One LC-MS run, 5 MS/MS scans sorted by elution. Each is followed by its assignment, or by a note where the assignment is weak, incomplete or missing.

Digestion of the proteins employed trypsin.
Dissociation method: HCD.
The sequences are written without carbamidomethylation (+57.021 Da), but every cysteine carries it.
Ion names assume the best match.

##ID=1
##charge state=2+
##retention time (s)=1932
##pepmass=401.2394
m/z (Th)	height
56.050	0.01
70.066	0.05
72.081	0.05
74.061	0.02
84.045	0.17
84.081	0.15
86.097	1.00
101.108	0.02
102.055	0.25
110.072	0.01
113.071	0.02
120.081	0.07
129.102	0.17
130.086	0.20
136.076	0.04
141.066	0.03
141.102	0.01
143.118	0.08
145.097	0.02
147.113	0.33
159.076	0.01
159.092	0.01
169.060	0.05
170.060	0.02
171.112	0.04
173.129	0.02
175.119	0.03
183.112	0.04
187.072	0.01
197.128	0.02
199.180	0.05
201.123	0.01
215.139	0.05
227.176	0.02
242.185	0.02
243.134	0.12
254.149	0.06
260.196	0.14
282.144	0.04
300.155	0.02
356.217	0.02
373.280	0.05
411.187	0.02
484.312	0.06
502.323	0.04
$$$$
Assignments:
  147.11 y1 +K
  260.20 y2 +L
  373.28 y3 +L
  502.32 y4 +E
  187.07 b2 +EG
  300.16 b3 +L
  129.10 y1-H2O
  130.09 y1-NH3
  242.19 y2-H2O
  484.31 y4-H2O
  169.06 b2-H2O
  282.14 b3-H2O
  411.19 b4-H2O
  102.06 a1
  159.08 a2
  143.12 int(GL-CO)
  171.11 int(GL)
  199.18 int(LL-CO)
  215.14 int(LE-CO)
  227.18 int(LL)
  243.13 int(LE)
  356.22 int(LEL)
  84.05 imm E-H2O
  84.08 imm K-NH3
  86.10 imm L/I
  101.11 imm K
Likeliest peptide: EGLELLK
How sure: more likely than not
Other contenders: none found

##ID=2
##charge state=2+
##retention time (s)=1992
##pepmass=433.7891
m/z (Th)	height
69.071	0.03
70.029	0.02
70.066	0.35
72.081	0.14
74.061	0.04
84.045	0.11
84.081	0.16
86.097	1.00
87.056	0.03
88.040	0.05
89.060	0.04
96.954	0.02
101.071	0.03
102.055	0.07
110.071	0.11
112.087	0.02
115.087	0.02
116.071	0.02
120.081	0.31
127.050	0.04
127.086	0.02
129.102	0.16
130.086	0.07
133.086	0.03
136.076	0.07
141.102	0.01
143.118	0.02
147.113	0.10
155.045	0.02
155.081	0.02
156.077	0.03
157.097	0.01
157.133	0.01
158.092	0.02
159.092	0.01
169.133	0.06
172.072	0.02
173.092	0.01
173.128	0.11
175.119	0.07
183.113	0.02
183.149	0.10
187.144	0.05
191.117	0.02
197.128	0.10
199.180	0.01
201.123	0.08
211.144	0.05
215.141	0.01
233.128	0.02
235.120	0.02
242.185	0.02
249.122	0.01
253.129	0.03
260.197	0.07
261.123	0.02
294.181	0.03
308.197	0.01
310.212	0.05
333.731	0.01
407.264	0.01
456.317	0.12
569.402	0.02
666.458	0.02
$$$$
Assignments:
  147.11 y1 +K
  260.20 y2 +L
  456.32 y4 +PV
  569.40 y5 +L
  666.46 y6 +P
  333.73 y6^2
  201.12 b2 +IS
  129.10 y1-H2O
  130.09 y1-NH3
  242.19 y2-H2O
  183.11 b2-H2O
  173.13 a2
  169.13 int(PV-CO)
  183.15 int(PL-CO)
  197.13 int(PV)
  211.14 int(PL)
  308.20 int(PLP)
  310.21 int(LPV)
  407.26 int(PLPV)
  70.07 imm P
  72.08 imm V
  84.08 imm K-NH3
  86.10 imm L/I
Likeliest peptide: ISPLPVLK
How sure: less likely
Other contenders: ISPLPVIK - less likely
These differ only by I and L, which have the same mass.

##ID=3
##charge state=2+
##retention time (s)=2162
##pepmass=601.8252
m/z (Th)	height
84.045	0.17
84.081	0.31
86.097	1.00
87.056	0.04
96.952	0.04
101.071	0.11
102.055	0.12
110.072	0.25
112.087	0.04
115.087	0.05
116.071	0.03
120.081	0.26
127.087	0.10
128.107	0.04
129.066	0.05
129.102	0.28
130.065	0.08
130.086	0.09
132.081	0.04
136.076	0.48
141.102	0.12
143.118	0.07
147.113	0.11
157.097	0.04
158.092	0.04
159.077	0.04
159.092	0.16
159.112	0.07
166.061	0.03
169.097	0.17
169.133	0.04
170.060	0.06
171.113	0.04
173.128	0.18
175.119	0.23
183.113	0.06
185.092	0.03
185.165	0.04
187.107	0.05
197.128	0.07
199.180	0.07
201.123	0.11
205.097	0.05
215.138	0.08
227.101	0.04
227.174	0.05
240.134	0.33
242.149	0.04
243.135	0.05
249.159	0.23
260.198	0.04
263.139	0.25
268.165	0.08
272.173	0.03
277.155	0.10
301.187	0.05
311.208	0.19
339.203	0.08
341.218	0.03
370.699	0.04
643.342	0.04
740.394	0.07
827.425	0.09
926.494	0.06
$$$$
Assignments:
  175.12 y1 +R
  643.34 y5
  740.39 y6 +P
  370.70 y6^2
  827.43 y7 +S
  926.49 y8 +V
  277.16 b2 +YL
  158.09 y1-NH3
  249.16 a2
  84.05 imm E-H2O
  86.10 imm L/I
  102.06 imm E
  112.09 imm R-NH3
  136.08 imm Y
Likeliest peptide: YLVSPPEIER
How sure: more likely than not
Other contenders: none found

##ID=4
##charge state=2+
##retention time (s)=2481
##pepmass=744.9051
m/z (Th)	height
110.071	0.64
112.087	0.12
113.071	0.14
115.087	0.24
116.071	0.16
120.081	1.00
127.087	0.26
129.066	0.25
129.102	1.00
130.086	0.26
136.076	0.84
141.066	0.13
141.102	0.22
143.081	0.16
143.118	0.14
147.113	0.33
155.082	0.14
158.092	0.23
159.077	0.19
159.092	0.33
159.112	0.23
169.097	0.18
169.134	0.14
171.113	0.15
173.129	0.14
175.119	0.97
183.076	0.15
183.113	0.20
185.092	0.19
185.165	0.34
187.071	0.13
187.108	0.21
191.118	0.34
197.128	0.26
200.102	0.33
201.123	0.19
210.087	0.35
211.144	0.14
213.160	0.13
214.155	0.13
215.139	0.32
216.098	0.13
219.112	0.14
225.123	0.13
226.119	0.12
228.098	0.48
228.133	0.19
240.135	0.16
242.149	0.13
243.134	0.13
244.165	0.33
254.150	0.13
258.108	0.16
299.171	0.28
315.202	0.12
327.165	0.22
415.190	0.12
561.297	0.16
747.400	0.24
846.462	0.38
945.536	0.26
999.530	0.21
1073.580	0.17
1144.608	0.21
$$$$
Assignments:
  175.12 y1 +R
  747.40 y6
  846.46 y7 +V
  945.54 y8 +V
  159.08 b2 +AS
  158.09 y1-NH3
  415.19 y3-NH3
  141.07 b2-H2O
  228.10 b3-H2O
  327.17 b4-H2O
  299.17 int(VAQ)
  112.09 imm R-NH3
Likeliest peptide: ASSVAQVVTTLQER
How sure: highly likely
Other contenders: none found
Mods: none | Elemental formula: C62H109N19O23

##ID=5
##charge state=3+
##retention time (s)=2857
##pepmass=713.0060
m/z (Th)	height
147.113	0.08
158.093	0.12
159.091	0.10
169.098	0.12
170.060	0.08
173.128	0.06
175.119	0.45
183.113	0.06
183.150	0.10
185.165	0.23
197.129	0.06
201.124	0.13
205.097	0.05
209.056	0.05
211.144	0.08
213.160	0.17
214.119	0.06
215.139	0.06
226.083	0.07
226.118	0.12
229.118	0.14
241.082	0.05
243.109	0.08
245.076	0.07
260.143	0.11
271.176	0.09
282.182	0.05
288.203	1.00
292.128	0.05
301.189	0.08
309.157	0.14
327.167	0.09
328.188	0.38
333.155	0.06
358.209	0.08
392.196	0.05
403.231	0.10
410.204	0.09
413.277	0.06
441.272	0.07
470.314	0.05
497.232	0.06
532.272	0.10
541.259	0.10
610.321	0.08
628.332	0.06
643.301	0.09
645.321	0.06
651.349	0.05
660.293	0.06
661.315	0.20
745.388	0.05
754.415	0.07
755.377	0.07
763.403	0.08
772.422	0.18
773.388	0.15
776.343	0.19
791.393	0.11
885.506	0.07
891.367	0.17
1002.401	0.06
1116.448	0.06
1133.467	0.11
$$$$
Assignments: nothing assigned
Likeliest peptide: no peptide assigned
A peptide near this m/z would explain some peaks: IPAGTTSYLVNQDDEEDLR, charge 3, m/z 712.67; its peaks: y1 175.12, b2 211.14, b3 282.18, y2 288.20, y3 403.23, y4 532.27, b7 628.33, y5 661.32, y6 776.34, b8 791.39, y7 891.37, y9 1133.47